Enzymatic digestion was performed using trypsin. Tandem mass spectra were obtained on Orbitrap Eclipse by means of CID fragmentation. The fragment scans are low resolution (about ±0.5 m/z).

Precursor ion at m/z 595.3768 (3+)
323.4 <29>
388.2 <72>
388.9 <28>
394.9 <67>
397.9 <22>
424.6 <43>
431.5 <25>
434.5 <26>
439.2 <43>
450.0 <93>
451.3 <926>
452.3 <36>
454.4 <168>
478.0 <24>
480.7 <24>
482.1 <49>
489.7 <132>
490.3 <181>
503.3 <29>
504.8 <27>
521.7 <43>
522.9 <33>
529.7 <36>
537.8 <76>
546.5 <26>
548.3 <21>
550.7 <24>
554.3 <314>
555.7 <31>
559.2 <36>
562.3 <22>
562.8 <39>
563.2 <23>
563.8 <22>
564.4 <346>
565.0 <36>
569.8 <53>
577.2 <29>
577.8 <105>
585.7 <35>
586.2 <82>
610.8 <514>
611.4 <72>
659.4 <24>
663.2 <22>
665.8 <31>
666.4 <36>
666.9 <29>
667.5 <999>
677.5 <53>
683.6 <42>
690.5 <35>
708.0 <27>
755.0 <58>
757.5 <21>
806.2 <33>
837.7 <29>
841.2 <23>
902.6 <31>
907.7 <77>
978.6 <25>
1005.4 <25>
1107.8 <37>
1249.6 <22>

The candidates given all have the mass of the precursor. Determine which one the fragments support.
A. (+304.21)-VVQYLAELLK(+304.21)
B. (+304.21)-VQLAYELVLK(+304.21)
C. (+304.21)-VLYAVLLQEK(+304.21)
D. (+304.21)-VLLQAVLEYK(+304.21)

(A)

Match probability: 0.99
Ions assigned:
* 451.3 = y1+
* 452.3 = y1+ iso1
* 454.4 = b5++
* 489.7 = b6++
* 503.3 = b2+
* 554.3 = b7++
* 564.4 = y2+
* 577.8 = y7++
* 610.8 = b8++
* 667.5 = b9++
* 677.5 = y3+
* 978.6 = b6+
* 1107.8 = b7+